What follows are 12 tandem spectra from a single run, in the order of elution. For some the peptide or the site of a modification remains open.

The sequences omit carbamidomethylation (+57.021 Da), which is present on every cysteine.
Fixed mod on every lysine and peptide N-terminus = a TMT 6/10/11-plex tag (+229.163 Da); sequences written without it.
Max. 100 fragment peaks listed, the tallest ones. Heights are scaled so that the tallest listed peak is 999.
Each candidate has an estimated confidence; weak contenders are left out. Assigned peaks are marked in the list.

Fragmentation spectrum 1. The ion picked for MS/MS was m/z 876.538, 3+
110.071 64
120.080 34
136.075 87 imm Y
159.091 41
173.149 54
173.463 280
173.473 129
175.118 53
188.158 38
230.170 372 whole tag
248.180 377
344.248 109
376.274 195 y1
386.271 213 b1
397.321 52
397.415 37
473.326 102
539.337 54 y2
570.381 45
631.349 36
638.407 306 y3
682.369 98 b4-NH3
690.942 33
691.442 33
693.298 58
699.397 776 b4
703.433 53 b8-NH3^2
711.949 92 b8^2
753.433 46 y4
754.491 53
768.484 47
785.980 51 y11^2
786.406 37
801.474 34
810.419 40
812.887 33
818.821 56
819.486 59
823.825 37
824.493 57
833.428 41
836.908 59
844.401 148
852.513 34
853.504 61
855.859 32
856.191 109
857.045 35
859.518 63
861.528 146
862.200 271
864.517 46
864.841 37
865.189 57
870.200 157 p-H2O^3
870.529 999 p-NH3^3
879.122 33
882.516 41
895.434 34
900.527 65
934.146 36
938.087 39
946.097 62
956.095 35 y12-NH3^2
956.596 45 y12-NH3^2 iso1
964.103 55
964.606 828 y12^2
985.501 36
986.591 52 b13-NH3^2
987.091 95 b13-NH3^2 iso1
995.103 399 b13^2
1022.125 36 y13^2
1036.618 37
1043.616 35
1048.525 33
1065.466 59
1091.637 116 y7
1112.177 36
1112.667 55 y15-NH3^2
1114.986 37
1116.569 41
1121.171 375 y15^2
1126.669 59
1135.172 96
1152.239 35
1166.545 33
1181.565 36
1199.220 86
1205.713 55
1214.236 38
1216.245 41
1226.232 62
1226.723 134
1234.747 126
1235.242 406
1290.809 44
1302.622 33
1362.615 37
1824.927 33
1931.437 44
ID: RPTDKPLRLPLQDVYK picked at isotope +1 [near certain]
Matched intensity: 51%
Protein's organism: Chaetomium thermophilum

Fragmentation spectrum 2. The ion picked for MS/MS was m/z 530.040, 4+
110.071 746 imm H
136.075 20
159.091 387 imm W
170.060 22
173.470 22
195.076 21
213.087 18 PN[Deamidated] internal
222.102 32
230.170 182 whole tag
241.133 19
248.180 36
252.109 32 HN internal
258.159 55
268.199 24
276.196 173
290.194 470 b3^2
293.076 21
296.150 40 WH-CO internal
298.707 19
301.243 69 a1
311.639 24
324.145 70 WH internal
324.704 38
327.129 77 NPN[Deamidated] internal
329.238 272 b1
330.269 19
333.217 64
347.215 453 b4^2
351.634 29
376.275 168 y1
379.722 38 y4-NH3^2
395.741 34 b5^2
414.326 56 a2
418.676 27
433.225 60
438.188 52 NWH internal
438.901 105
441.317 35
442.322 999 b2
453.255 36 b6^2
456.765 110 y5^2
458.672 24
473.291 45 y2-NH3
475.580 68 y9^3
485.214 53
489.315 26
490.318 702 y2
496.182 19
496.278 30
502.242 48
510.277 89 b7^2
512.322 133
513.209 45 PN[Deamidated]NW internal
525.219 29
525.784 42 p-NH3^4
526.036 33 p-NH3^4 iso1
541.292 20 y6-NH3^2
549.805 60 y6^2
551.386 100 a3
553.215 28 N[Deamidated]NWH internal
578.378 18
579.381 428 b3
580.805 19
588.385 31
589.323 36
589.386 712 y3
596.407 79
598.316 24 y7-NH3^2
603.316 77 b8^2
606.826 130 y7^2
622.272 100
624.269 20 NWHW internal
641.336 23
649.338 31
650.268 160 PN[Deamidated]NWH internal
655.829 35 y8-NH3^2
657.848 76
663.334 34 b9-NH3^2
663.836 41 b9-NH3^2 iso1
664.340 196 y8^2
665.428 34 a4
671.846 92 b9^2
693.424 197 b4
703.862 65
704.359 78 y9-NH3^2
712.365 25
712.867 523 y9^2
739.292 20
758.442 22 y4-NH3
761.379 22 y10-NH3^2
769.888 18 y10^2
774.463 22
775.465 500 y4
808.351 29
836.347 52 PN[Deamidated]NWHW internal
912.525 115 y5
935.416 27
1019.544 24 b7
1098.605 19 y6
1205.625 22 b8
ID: VLHNPN[Deamidated]NWHWVNK [near certain]
Matched intensity: 83%
Protein's organism: Chaetomium thermophilum

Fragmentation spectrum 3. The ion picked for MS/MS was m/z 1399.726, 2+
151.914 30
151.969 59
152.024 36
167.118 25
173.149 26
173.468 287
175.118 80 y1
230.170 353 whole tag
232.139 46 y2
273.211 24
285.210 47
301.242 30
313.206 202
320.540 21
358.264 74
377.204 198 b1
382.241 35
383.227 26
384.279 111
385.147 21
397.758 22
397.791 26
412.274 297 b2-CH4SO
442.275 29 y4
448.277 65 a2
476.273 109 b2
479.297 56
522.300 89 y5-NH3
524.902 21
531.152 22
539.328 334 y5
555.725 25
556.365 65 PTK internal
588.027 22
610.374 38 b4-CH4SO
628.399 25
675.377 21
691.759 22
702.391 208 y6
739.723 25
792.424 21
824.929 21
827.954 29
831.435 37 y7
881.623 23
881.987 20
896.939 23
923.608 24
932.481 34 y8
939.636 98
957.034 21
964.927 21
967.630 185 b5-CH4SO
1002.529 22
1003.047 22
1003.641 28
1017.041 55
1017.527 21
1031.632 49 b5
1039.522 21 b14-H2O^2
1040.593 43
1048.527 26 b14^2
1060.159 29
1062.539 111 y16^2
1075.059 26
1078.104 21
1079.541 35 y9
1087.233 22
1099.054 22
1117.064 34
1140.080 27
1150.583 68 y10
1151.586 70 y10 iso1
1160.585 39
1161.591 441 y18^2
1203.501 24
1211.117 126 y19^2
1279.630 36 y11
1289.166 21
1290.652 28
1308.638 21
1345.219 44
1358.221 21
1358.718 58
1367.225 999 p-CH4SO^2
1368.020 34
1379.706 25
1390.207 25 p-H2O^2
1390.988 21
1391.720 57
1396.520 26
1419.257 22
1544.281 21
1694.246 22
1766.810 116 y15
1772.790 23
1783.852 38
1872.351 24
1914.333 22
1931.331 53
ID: M[Oxidation]VPTKPMCVEAFTEYPPLGR picked at isotope +1 [near certain]
Matched intensity: 62%
Protein's organism: Chaetomium thermophilum

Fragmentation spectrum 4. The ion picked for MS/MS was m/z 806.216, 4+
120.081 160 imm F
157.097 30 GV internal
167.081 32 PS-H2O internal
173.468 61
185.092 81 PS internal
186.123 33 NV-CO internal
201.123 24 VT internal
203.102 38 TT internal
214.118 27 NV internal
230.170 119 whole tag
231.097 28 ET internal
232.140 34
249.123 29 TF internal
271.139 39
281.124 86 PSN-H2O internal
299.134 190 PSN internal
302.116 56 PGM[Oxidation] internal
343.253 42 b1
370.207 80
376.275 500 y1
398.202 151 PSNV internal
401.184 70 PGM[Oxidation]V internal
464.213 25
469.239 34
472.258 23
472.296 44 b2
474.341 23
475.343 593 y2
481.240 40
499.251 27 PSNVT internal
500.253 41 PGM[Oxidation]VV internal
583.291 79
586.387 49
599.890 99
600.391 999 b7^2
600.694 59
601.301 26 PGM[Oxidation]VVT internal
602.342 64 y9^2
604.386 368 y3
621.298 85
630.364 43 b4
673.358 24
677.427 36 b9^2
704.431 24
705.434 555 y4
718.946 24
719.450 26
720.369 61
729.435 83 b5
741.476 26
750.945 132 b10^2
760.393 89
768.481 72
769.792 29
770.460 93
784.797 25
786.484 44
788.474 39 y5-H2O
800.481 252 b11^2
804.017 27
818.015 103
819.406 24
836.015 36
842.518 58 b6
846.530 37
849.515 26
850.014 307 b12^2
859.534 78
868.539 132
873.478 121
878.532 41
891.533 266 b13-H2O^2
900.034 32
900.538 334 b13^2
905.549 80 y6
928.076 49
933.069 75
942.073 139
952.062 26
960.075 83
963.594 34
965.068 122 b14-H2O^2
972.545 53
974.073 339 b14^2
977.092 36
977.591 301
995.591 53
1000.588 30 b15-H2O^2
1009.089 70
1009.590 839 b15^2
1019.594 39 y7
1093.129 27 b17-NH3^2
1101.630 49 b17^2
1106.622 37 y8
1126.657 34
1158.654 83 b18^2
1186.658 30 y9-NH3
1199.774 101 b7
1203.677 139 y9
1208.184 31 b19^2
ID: IETGVLKPGM[Oxidation]VVTFAPSNVTTEVK picked at isotope +1 [near certain]
Matched intensity: 73%
Protein's organism: Chaetomium thermophilum

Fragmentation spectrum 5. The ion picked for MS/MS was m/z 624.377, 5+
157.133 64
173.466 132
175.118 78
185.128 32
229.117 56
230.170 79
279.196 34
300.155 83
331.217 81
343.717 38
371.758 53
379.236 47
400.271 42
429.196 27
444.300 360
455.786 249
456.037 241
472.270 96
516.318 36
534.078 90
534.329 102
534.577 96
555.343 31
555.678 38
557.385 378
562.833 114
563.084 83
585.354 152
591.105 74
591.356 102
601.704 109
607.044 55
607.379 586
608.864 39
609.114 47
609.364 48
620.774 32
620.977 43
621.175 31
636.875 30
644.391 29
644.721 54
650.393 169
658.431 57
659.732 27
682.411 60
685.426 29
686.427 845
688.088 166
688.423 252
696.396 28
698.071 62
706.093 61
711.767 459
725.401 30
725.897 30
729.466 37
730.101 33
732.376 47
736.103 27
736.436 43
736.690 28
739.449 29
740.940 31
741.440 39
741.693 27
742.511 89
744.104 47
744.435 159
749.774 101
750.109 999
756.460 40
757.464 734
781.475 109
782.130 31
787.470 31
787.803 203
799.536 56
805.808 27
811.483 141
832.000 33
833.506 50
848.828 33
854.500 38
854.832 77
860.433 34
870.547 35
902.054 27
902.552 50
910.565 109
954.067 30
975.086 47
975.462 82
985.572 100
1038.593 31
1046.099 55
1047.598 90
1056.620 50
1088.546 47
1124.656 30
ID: not identified

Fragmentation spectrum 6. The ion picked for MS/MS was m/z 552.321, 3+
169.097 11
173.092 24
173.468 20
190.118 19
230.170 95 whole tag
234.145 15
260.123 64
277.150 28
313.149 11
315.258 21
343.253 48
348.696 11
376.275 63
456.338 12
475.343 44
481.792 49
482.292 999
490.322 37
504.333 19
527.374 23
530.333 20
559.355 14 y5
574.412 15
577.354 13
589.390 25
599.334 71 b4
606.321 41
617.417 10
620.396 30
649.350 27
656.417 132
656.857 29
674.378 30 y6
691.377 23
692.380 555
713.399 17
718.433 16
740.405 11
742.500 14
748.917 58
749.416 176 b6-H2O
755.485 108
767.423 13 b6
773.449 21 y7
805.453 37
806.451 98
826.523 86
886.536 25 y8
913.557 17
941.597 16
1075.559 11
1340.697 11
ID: APSNPALVDLIASR picked at isotope +2 [likely]

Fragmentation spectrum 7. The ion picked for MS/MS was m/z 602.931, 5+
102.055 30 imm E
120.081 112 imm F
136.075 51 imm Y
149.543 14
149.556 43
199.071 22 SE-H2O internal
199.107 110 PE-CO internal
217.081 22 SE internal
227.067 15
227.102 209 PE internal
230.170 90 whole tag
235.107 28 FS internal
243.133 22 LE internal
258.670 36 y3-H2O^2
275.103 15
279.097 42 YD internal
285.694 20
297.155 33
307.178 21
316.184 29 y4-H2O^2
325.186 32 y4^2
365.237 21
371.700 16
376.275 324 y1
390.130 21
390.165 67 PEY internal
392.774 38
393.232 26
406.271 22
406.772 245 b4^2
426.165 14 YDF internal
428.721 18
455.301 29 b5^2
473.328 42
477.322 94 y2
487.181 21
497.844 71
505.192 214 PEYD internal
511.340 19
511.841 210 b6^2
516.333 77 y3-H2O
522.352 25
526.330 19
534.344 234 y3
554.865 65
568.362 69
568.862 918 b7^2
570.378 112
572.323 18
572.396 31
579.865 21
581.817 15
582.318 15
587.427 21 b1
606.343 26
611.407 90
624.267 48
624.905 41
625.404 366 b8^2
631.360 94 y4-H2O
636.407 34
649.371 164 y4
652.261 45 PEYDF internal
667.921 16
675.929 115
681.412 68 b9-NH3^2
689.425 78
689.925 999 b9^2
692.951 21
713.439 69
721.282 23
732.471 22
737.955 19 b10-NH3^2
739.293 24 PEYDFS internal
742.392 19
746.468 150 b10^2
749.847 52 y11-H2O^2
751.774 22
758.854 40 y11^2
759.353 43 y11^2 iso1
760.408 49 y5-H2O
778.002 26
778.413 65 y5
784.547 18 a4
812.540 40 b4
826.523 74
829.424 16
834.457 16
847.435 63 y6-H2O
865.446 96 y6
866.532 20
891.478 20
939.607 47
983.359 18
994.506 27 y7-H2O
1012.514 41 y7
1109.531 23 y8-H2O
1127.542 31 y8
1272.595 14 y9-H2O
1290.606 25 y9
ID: KGPAPLNLEIPEYDFSEDGTK picked at isotope +3 [near certain]
Matched intensity: 77%
Protein's organism: Chaetomium thermophilum

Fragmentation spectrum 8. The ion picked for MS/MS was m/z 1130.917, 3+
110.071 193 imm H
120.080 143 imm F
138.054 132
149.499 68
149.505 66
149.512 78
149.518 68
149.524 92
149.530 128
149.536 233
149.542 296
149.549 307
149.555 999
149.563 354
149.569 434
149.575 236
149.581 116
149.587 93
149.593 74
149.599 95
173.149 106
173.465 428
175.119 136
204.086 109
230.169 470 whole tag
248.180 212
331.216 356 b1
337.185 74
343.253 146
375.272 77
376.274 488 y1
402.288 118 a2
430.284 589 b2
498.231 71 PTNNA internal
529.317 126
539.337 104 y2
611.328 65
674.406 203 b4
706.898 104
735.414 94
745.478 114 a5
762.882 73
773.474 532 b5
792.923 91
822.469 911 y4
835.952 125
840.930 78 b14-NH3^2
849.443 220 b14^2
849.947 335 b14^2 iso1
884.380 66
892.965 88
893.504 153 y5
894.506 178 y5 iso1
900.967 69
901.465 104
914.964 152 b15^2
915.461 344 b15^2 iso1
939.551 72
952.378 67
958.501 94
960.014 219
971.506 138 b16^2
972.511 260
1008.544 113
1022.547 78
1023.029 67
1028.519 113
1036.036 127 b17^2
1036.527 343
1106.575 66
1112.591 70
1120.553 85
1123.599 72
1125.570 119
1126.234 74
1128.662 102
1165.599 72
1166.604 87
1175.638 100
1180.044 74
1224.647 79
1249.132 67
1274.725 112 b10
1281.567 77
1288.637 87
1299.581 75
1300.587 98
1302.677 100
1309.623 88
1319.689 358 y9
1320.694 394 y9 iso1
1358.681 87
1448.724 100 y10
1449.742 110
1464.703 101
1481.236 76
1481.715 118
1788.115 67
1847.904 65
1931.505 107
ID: TVPFVPISGFHGDNMLEPTNNAPWYK picked at isotope +1 [near certain]
Matched intensity: 41%
Protein's organism: Chaetomium thermophilum

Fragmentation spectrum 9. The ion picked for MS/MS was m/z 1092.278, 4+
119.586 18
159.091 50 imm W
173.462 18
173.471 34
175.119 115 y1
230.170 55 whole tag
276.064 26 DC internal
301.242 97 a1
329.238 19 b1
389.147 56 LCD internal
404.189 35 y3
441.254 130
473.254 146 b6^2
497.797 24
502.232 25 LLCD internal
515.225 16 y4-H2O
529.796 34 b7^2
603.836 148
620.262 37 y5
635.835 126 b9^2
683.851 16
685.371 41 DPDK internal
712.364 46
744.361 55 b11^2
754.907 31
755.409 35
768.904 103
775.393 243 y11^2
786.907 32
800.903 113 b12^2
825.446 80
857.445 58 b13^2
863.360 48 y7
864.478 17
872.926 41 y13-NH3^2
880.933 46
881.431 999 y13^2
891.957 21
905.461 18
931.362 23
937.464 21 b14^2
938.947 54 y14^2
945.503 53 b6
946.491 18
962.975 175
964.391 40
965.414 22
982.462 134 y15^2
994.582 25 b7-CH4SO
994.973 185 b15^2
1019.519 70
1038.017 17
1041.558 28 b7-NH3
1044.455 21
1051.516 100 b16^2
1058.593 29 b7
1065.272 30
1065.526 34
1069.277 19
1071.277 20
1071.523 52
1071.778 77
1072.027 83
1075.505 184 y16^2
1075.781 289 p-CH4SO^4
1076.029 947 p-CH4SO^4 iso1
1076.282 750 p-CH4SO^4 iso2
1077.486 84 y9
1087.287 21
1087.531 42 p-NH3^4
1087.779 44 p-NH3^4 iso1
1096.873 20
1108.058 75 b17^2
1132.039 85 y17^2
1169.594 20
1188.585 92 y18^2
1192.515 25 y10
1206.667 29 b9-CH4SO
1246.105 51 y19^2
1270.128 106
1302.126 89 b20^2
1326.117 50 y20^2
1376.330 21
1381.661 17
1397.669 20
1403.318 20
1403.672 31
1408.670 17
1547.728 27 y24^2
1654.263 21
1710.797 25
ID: VM[Oxidation]RPTDIPDCGLLCDLLWSDPDKDITGWSENDR picked at isotope +2 [near certain]
Matched intensity: 76%
Protein's organism: Chaetomium thermophilum

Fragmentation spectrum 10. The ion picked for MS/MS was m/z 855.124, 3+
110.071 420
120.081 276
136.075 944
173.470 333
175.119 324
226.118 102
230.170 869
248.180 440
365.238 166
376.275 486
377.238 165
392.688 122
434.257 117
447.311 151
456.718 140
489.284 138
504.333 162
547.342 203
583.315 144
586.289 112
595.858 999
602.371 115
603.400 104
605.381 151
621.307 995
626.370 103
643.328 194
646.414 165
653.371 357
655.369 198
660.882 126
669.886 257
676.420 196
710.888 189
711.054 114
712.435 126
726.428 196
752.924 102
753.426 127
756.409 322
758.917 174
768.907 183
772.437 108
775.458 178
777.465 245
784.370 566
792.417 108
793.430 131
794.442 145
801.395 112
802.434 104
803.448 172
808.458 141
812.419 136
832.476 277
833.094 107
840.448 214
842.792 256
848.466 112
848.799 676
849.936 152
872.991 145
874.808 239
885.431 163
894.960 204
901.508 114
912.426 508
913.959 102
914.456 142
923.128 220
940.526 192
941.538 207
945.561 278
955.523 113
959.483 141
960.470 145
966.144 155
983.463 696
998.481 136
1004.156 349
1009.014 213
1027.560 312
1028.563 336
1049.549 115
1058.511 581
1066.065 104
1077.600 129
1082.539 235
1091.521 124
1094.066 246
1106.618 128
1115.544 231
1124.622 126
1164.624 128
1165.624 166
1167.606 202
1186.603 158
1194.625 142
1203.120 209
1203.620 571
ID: unassigned

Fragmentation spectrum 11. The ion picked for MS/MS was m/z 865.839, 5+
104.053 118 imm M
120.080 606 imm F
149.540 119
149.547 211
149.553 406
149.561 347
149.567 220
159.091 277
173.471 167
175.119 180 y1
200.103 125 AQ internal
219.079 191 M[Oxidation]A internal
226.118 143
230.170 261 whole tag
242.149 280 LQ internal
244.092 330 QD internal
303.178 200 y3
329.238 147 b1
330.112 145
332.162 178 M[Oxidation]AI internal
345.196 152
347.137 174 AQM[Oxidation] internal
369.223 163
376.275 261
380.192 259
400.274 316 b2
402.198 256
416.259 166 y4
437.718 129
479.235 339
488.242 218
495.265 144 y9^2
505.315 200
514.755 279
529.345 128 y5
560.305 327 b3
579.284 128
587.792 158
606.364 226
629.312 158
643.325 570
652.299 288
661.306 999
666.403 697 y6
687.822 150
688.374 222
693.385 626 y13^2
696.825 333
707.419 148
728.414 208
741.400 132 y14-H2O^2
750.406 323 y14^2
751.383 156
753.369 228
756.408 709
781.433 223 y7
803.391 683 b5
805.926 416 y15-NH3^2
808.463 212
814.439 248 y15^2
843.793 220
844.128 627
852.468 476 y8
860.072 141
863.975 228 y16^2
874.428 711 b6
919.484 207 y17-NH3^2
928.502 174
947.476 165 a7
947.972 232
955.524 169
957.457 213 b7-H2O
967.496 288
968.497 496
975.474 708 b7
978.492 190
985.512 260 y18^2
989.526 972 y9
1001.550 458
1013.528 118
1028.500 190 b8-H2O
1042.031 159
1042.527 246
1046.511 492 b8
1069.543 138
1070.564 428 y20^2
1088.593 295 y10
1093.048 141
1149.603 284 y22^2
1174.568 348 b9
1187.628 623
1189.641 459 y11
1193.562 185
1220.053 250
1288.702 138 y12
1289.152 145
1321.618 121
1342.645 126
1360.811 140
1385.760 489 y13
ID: VACQDATAQM[Oxidation]AILQFMSAGLDQVQNPVTVHADHLIAGR picked at isotope +3 [near certain]
Matched intensity: 50%
Protein's organism: Chaetomium thermophilum

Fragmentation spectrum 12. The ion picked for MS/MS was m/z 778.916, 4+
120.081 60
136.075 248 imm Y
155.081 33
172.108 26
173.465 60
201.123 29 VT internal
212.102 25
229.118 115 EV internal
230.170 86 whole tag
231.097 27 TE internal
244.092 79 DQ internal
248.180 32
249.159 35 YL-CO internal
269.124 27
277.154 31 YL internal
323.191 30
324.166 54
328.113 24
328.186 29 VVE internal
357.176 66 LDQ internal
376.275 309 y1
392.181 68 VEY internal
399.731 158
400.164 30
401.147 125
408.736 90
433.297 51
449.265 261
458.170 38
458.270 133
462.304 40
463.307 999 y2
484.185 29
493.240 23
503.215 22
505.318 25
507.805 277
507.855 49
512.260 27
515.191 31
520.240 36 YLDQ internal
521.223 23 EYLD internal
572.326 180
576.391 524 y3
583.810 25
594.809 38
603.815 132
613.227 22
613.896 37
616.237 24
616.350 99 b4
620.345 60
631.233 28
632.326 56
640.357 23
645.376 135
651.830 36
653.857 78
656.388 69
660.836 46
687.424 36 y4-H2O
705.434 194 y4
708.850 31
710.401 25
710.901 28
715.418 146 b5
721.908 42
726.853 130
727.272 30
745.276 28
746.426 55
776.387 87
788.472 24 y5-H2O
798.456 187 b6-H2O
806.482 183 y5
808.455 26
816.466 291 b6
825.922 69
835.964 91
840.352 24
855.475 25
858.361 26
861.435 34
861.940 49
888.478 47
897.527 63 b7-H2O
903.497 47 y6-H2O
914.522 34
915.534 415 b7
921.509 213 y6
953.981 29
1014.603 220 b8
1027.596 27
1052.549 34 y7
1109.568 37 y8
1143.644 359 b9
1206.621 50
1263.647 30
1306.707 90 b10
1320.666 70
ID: LGSEVTVVEYLDQIGGP[Oxidation]GMDTEISK picked at isotope +1 [toss-up]; alternatively LGSEVTVVEYLDQIGGPGM[Oxidation]DTEISK picked at isotope +1 [toss-up]
Protein's organism: Chaetomium thermophilum

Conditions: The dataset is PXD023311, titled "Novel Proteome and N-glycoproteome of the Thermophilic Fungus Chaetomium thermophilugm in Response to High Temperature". Sample origin: Thermochaetoides thermophila. enzyme=trypsin. Run on Q Exactive Plus, fragmented with HCD.